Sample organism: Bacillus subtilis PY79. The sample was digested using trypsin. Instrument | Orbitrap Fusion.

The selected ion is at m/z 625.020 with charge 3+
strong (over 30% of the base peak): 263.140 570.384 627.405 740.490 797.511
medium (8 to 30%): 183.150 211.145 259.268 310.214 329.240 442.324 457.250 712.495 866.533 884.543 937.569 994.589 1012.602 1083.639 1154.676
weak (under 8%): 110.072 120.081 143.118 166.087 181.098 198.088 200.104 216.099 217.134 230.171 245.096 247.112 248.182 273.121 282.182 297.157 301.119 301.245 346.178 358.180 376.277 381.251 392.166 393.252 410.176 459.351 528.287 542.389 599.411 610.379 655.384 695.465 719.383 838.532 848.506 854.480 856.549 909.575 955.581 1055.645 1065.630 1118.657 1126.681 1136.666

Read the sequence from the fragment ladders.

For precursor m/z 625.020 and charge 3+: neutral mass 1872.038 Da.

y ions, from the C-terminus, starting at water plus a proton (19.018):
y1 166.087: +147.069 = F
y2 263.140: +97.053 = P
y3 410.176: +147.036 = M(+15.99)
y? 719.383: +309.207 = a gap that this step does not resolve
Beyond the last y ion, up to the whole peptide (MH+): 1153.66 = a gap that this step does not resolve

b ladder, read from the N-terminal end, beginning with a proton (1.007):
b1 329.240: +328.233 = V with the terminal +229.16
b2 442.324: +113.084 = L/I
b3 570.384: +128.060 = Q
b4 627.405: +57.021 = G
b5 740.490: +113.085 = L/I
b6 797.511: +57.021 = G
b7 884.543: +87.032 = S
b8 955.581: +71.038 = A
b9 1012.602: +57.021 = G
b10 1083.639: +71.037 = A
b11 1154.676: +71.037 = A

These steps get as far as (tmt)-VLQGLGSAGAA<gap 309.207>M(ox)PF, leaving the gaps open. I and L are not distinguished.

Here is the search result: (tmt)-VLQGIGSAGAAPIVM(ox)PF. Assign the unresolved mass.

Gap 309.207 -> PIV (309.205)
Whole peptide: calculated 1872.038 Da, measured 1872.038.

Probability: 99%
Ions assigned: {"b4": 627.405, "y2": 263.140, "b5": 740.490, "b3": 570.384, "b6": 797.511, "b7-H2O": 866.533, "b9": 1012.602, "a5": 712.495, "PI-CO internal": 183.150, "b11": 1154.676, "b10": 1083.639, "b7": 884.543, "b2": 442.324, "b8-H2O": 937.569, "PIVM(ox) internal": 457.250, "PI internal": 211.145, "PIV internal": 310.214, "b1": 329.240, "b9-H2O": 994.589, "tag ion": 230.171, "b11-H2O": 1136.666, "b10-H2O": 1065.630, "b8": 955.581, "y1": 166.087, "y3": 410.176, "a7": 856.549, "y3-H2O": 392.166, "VM(ox) internal": 247.112, "a1": 301.245, "y6": 719.383, "y6-CH4SO": 655.384, "y3-CH4SO": 346.178, "b4-NH3": 610.379, "a3": 542.389, "a10": 1055.645, "GSA-H2O internal": 198.088, "GSAG internal": 273.121, "M(ox)P internal": 245.096, "GSA internal": 216.099, "APIV internal": 381.251, "a4": 599.411, "GAAP internal": 297.157, "Imm-F": 120.081, "y9-CH4SO": 854.480, "AGA internal": 200.104, "API internal": 282.182, "a11": 1126.681}